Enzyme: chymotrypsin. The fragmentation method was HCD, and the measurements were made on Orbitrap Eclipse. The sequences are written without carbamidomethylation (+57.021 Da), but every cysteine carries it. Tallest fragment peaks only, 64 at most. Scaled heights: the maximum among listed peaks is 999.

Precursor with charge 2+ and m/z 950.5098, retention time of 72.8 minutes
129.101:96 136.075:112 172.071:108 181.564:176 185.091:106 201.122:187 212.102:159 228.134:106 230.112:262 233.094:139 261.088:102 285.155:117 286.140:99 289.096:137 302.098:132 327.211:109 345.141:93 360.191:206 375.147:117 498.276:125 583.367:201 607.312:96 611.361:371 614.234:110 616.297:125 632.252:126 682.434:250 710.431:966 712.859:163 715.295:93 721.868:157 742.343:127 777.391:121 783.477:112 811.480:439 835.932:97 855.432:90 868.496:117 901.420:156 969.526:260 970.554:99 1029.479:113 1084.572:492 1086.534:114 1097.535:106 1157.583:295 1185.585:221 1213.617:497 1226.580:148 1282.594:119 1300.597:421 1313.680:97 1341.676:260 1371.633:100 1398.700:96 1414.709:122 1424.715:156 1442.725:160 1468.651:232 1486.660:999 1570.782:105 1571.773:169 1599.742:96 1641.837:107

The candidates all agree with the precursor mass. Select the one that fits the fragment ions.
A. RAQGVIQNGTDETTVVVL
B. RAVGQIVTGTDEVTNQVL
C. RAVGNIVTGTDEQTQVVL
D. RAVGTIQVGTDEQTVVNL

C. Count of matched b and y ions: 1 for A, 1 for B, 13 for C and 1 for D.

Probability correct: 99%
Annotation: 327.21 = b3; 498.28 = b5; 611.36 = b6; 710.43 = b7; 811.48 = b8; 868.50 = b9; 1084.57 = b11; 1213.62 = b12; 607.31 = b12(2+); 1341.68 = b13; 1442.73 = b14; 721.87 = b14(2+); 1570.78 = b15; 1424.72 = b14-H2O; 712.86 = b14-H2O(2+); 777.39 = b15-NH3(2+); 583.37 = a6; 682.43 = a7; 1313.68 = a13; 228.13 = internal AVG; 285.16 = internal GNI; 1571.77 = b15 isotope
Probable co-eluting peptide: EMEQNLRQGVDADINGL (2+), giving 261.09 = b2; 901.42 = b7; 1029.48 = b8; 1157.58 = y11; 1300.60 = b11; 1371.63 = b12; 1486.66 = b13; 1599.74 = b14